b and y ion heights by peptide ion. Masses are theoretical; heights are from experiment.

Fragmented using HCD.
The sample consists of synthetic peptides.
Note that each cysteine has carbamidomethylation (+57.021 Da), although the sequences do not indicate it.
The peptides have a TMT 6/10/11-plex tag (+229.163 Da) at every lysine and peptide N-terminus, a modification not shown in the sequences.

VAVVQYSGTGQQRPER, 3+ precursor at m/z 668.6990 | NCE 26
#1 175.119 <100%> <y1>
#2 279.161 <3%> <y4^2>
#3 329.239 <47%> <b1>
#4 400.276 <17%> <b2>
#5 401.214 <55%> <y3>
#6 435.731 <8%> <y7^2>
#7 486.254 <5%> <y8^2>
#8 499.344 <47%> <b3>
#9 514.765 <9%> <y9^2>
#10 558.281 <9%> <y10^2>
#11 598.413 <45%> <b4>
#12 639.813 <9%> <y11^2>
#13 703.842 <13%> <y12^2>
#14 726.471 <64%> <b5>
#15 753.376 <30%> <y13^2>
#16 802.441 <60%> <b13^2>
#17 838.429 <79%> <y15^2>
#18 870.454 <3%> <y7>
#19 889.534 <13%> <b6>
#20 915.489 <95%> <b15^2>
#21 976.567 <8%> <b7>
#22 1033.588 <5%> <b8>

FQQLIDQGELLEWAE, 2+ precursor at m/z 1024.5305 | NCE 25
#1 148.060 <15%> <y1>
#2 219.098 <28%> <y2>
#3 405.177 <72%> <y3>
#4 534.219 <17%> <y4>
#5 746.440 <40%> <b4>
#6 859.524 <100%> <b5>
#7 974.551 <34%> <b6>
#8 1102.609 <45%> <b7>
#9 1288.673 <62%> <b9>
#10 1401.758 <43%> <b10>
#11 1514.842 <36%> <b11>
#12 1643.884 <40%> <b12>

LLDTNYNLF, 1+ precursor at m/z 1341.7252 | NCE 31
#1 343.254 <36%> <b1>
#2 456.338 <29%> <b2>
#3 571.365 <100%> <b3>
#4 672.413 <28%> <b4>
#5 786.456 <72%> <b5>
#6 949.519 <48%> <b6>
#7 1063.562 <84%> <b7>
#8 1176.646 <34%> <b8>